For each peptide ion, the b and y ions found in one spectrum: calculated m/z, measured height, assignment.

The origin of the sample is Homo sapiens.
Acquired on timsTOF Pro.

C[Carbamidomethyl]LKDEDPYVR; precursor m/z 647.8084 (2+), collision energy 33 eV
#1 Mz 274.1220 Int 35 <b2>
#2 Mz 402.2169 Int 28 <b3>
#3 Mz 437.2507 Int 14 <y3>
#4 Mz 517.2439 Int 37 <b4>
#5 Mz 534.3035 Int 100 <y4>
#6 Mz 649.3304 Int 11 <y5>
#7 Mz 761.3134 Int 70 <b6>
#8 Mz 778.3730 Int 28 <y6>
#9 Mz 893.4000 Int 31 <y7>
#10 Mz 1021.4949 Int 26 <y8>

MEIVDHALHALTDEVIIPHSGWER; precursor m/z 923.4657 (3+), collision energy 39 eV
#1 Mz 261.0904 Int 27 <b2>
#2 Mz 374.1744 Int 16 <b3>
#3 Mz 386.1803 Int 18 <y6++>
#4 Mz 434.7067 Int 45 <y7++>
#5 Mz 473.2428 Int 11 <b4>
#6 Mz 491.2487 Int 51 <y8++>
#7 Mz 523.7581 Int 12 <b9++>
#8 Mz 547.2623 Int 6 <y4>
#9 Mz 547.7907 Int 16 <y9++>
#10 Mz 559.2766 Int 45 <b10++>
#11 Mz 588.2698 Int 27 <b5>
#12 Mz 597.3250 Int 30 <y10++>
#13 Mz 615.8186 Int 17 <b11++>
#14 Mz 634.2944 Int 13 <y5>
#15 Mz 661.8462 Int 11 <y11++>
#16 Mz 666.3425 Int 33 <b12++>
#17 Mz 719.3597 Int 6 <y12++>
#18 Mz 723.8560 Int 31 <b13++>
#19 Mz 725.3287 Int 5 <b6>
#20 Mz 769.8835 Int 15 <y13++>
#21 Mz 771.3533 Int 5 <y6>
#22 Mz 788.3772 Int 66 <b14++>
#23 Mz 796.3658 Int 5 <b7>
#24 Mz 837.9114 Int 24 <b15++>
#25 Mz 861.9441 Int 34 <y15++>
#26 Mz 868.4060 Int 100 <y7>
#27 Mz 894.4535 Int 52 <b16++>
#28 Mz 909.4499 Int 20 <b8>
#29 Mz 950.9955 Int 44 <b17++>
#30 Mz 981.4901 Int 26 <y8>
#31 Mz 987.0156 Int 18 <y17++>
#32 Mz 1022.5342 Int 14 <y18++>
#33 Mz 1046.5088 Int 30 <b9>
#34 Mz 1091.0636 Int 6 <y19++>
#35 Mz 1094.5741 Int 5 <y9>
#36 Mz 1111.5674 Int 13 <b20++>
#37 Mz 1117.5459 Int 27 <b10>
#38 Mz 1140.0781 Int 5 <b21++>
#39 Mz 1148.5771 Int 11 <y20++>
#40 Mz 1198.1113 Int 12 <y21++>
#41 Mz 1230.6300 Int 5 <b11>
#42 Mz 1254.6533 Int 18 <y22++>
#43 Mz 1297.6390 Int 57 <b23++>
#44 Mz 1322.6852 Int 5 <y11>

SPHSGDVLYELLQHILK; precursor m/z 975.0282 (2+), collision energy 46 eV
#1 Mz 260.1969 Int 44 <y2>
#2 Mz 322.1510 Int 50 <b3>
#3 Mz 373.2809 Int 50 <y3>
#4 Mz 409.1830 Int 57 <b4>
#5 Mz 510.3398 Int 39 <y4>
#6 Mz 581.2314 Int 24 <b6>
#7 Mz 638.3984 Int 61 <y5>
#8 Mz 680.2998 Int 100 <b7>
#9 Mz 751.4825 Int 58 <y6>
#10 Mz 793.3839 Int 62 <b8>
#11 Mz 864.5665 Int 60 <y7>
#12 Mz 956.4472 Int 30 <b9>
#13 Mz 1085.4899 Int 19 <b10>
#14 Mz 1156.6725 Int 54 <y9>
#15 Mz 1198.5739 Int 20 <b11>
#16 Mz 1311.6580 Int 44 <b12>
#17 Mz 1368.8250 Int 44 <y11>
#18 Mz 1439.7166 Int 18 <b13>
#19 Mz 1627.9054 Int 9 <y14>

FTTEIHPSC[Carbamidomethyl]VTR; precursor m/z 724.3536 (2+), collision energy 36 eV
#1 Mz 249.1234 Int 15 <b2>
#2 Mz 276.1666 Int 4 <y2>
#3 Mz 350.1711 Int 30 <b3>
#4 Mz 375.2350 Int 18 <y3>
#5 Mz 479.2137 Int 32 <b4>
#6 Mz 535.2657 Int 9 <y4>
#7 Mz 592.2977 Int 29 <b5>
#8 Mz 622.2977 Int 38 <y5>
#9 Mz 719.3505 Int 100 <y6>
#10 Mz 729.3566 Int 29 <b6>
#11 Mz 856.4094 Int 43 <y7>
#12 Mz 913.4414 Int 11 <b8>
#13 Mz 969.4935 Int 15 <y8>
#14 Mz 1098.5360 Int 4 <y9>
#15 Mz 1199.5837 Int 8 <y10>

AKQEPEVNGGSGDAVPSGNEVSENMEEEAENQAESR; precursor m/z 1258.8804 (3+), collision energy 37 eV
#1 Mz 262.1510 Int 86 <y2>
#2 Mz 391.1936 Int 31 <y3>
#3 Mz 462.2307 Int 73 <y4>
#4 Mz 554.2933 Int 14 <b5>
#5 Mz 590.2892 Int 47 <y5>
#6 Mz 683.3359 Int 19 <b6>
#7 Mz 782.4043 Int 78 <b7>
#8 Mz 876.8525 Int 88 <y15++>
#9 Mz 904.4119 Int 42 <y8>
#10 Mz 962.4376 Int 31 <b20++>
#11 Mz 1011.9718 Int 16 <b21++>
#12 Mz 1033.4545 Int 53 <y9>
#13 Mz 1120.0092 Int 28 <b23++>
#14 Mz 1168.4825 Int 100 <y21++>
#15 Mz 1253.5354 Int 54 <y23++>
#16 Mz 1440.0970 Int 42 <y28++>
#17 Mz 1497.1185 Int 64 <y29++>